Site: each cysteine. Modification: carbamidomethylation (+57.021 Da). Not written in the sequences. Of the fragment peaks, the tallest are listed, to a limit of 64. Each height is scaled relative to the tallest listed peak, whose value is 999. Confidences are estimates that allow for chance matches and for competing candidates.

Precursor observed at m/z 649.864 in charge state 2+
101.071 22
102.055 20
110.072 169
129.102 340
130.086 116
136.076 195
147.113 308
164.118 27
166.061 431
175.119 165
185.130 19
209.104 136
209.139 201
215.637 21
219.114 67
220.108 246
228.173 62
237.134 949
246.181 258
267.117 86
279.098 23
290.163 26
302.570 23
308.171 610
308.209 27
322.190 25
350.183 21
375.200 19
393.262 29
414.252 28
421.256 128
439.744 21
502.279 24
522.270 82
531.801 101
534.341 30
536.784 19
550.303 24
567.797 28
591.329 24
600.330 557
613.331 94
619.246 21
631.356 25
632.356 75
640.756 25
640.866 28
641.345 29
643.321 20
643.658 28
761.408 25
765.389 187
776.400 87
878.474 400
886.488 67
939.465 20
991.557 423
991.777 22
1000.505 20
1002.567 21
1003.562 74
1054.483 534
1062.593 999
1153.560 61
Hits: {"VHAIIDKFAER": "99%"}
PTMs: none; Order not shown by the fragments: D6-K7, A9-E10
Fragment matches: 175.119: y1+; 375.200: y3+; 522.270: y4+; 765.389: y6+; 878.474: y7+; 439.744: y7++; 991.557: y8+; 1062.593: y9+; 531.801: y9++; 600.330: y10++; 237.134: b2+; 308.171: b3+; 421.256: b4+; 534.341: b5+; 632.356: y5-H2O+; 591.329: y10-H2O++; 290.163: b3-H2O+; 631.356: b6-H2O+; 209.139: a2+; 393.262: a4+; 641.345: precursor-NH3++; 185.130: internal-AI; 209.104: internal-HA; 219.114: internal-FA; 102.055: immonium E; 110.072: immonium H

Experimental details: Digest: trypsin. Acquisition was done on Q Exactive HF.